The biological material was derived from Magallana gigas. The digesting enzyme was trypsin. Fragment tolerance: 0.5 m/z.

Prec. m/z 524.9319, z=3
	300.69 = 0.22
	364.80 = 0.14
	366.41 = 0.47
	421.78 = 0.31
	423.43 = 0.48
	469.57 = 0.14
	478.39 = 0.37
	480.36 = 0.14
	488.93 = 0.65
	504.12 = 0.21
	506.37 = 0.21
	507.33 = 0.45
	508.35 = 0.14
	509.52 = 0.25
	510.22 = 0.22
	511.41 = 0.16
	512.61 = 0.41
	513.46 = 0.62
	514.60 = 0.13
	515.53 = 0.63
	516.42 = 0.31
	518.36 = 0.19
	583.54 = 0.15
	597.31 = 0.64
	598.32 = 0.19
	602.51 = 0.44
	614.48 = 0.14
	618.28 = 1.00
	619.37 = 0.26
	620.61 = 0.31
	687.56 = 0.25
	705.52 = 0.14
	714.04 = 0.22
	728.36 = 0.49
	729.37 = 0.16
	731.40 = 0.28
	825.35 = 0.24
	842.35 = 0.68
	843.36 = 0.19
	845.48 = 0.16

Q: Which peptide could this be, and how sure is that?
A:
- RVFSQLNMSDFTK	secure

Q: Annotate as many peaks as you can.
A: 618.28 (b5), 842.35 (y7), 488.93 (b8 2+), 597.31 (y5), 728.36 (y6), 423.43 (b7 2+), 366.41 (b6 2+), 478.39 (y8 2+), 421.78 (y7 2+), 731.40 (b6), 619.37 (b5 iso1), 825.35 (y7-NH3), 714.04 (b12 2+), 510.22 (y4), 598.32 (y5 iso1), 843.36 (y7 iso1), 845.48 (b7), 729.37 (y6 iso1), 364.80 (y6 2+)